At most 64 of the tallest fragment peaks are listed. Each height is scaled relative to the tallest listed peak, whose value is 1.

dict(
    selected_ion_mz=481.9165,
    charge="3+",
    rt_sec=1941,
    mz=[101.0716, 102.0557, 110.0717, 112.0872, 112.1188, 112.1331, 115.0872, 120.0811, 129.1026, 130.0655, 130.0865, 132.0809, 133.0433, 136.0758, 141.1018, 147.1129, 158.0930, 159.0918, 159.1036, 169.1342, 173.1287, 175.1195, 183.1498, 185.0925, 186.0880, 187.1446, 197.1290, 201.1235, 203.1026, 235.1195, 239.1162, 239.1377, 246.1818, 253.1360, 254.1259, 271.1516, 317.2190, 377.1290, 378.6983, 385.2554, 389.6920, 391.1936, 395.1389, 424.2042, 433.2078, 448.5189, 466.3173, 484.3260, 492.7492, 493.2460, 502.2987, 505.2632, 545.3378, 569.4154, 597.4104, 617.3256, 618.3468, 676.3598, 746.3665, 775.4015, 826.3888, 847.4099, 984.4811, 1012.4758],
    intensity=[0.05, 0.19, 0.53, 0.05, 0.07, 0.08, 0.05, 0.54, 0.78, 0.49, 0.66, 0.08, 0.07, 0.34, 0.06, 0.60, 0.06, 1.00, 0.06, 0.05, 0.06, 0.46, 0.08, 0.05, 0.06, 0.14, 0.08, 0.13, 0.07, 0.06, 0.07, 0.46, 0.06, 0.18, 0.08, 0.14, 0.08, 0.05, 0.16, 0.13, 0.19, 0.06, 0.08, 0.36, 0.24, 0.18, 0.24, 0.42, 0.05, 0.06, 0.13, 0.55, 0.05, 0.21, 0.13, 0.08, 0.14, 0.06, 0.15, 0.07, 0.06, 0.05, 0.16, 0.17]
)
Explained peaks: 110.07 is imm. H, 112.09 is imm. R-17, 120.08 is imm. F, 129.10 is y1-18, 130.09 is y1-17, 133.04 is imm. C(cam), 147.11 is y1, 159.09 is imm. W, 235.12 is int(PH), 246.18 is y2, 253.14 is b4(2+), 254.13 is b2-17, 271.15 is b2, 377.13 is int(C[+57.0215]SF-18), 389.69 is b6(2+), 395.14 is int(C[+57.0215]SF), 424.20 is b7-18(2+), 433.21 is b7(2+), 505.26 is b4, 618.35 is b5, 826.39 is y6, 984.48 is a8, 1012.48 is b8
Putative peptide: NRPHIC[+57.0215]SFWVK
ID confidence: firm
Mods: carbamidomethylation on C6
Elemental formula: C66H98N20O15S
Theoretical neutral mass: 1442.7241 Da
Error: +2.5 ppm
Source protein: Pre-mRNA-splicing factor RBM22 (RBM22, Q9NW64)
Position in protein: 160-170
Protein's organism: Homo sapiens
Stretches of unproven order: N1-R2, P3-H4

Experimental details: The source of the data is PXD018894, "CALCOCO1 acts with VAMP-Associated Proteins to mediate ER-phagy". Derived from Homo sapiens. Conditions of this sample: strain: Flp-In T-REx HEK293; material: cell lysate; genotype: stable expression of EGFP-CALCOCO1; treatment: bait: EGFP-CALCOCO1; extract: GFP immunoprecipitate. Protease used: trypsin. The spectra come from Q Exactive, and fragmentation was by HCD.